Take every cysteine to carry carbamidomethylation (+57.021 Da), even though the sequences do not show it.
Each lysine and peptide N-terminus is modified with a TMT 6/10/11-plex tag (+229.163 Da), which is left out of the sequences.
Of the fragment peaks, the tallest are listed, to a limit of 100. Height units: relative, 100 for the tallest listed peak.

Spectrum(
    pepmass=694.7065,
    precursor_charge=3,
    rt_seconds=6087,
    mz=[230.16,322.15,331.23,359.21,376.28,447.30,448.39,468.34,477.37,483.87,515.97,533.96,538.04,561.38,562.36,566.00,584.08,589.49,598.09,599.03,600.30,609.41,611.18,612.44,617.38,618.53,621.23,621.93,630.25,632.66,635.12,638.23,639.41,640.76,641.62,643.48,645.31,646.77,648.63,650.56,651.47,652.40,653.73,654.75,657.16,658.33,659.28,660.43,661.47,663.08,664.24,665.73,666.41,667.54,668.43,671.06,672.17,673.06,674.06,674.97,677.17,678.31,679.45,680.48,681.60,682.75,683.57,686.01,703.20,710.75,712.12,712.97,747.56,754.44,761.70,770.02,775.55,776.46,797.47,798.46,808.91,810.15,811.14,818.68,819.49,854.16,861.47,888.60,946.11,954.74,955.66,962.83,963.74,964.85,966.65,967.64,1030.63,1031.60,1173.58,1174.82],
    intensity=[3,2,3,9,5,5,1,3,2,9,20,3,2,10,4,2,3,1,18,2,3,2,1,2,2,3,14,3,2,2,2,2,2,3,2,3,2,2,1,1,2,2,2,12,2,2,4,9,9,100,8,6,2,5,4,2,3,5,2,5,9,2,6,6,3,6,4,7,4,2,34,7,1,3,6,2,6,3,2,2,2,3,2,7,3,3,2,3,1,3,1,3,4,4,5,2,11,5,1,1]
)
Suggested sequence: RQEYEMQLDVNAK - secure
Formula: C84[13C]8H150N22[15N]2O28S
Theoretical neutral mass: 2081.0981 Da
Error: -0.2 ppm
Intensity explained: 23%
Cleavages seen: 7 of 12
Taxon: Mus musculus
Observed mass: 2081.098 Da
Order taken from the database: R1-M6
Labelled peaks: 376.28 is y1 | 447.30 is y2 | 561.38 is y3 | 660.43 is y4 | 775.55 is y5 | 888.60 is y6 | 533.96 is b6^2 | 598.09 is b7^2 | 654.75 is b8^2 | 712.12 is b9^2 | 359.21 is y1-NH3 | 448.39 is y2 isotope | 562.36 is y3 isotope | 776.46 is y5 isotope

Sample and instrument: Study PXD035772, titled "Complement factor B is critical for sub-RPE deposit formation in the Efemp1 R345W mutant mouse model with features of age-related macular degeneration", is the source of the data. Species of origin: Mus musculus. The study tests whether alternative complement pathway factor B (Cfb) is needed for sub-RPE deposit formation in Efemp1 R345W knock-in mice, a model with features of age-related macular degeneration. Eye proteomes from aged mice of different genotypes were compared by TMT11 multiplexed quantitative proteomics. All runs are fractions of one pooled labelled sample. enzyme=trypsin. Which instrument and fragmentation? Orbitrap Fusion Lumos and CID. The fragment scans are low resolution (about ±0.5 m/z).